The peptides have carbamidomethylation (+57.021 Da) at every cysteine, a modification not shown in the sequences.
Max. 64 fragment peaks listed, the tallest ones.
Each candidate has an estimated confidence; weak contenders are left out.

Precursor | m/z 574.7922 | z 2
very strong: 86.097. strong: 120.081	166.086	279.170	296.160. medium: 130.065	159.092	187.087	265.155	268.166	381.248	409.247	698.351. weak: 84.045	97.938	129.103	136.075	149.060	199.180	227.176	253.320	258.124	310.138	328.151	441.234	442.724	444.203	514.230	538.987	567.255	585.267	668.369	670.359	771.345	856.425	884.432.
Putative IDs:
1) LPTEWAWVF (very likely, 95%)
Elemental formula: C59H77N11O13 | Error: -0.3 ppm | Matched intensity: 71% | Bonds covered: 4 of 8 | Protein: alpha-L-fucosidase (NEMVEDRAFT_v1g198796, A7RLD1) | Specificity: one end was not made by the enzyme | Stretches of unproven order: L1-E4, W5-A6
Annotation: 166.09 y1; 265.16 y2; 441.23 b4; 698.35 b6; 884.43 b7; 670.36 a6; 258.12 internal WA; 310.14 internal PTE-H2O; 328.15 internal PTE; 444.20 internal WAW; 514.23 internal PTEW; 585.27 internal PTEWA; 771.35 internal PTEWAW; 84.05 imm. E-H2O; 86.10 imm. L/I; 120.08 imm. F; 159.09 imm. W

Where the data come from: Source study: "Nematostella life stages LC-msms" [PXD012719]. Taxon: Nematostella vectensis. Proteolysis: trypsin. Instrument used: Q Exactive. Fragments with a clear isotope pattern were recalculated as singly charged ions.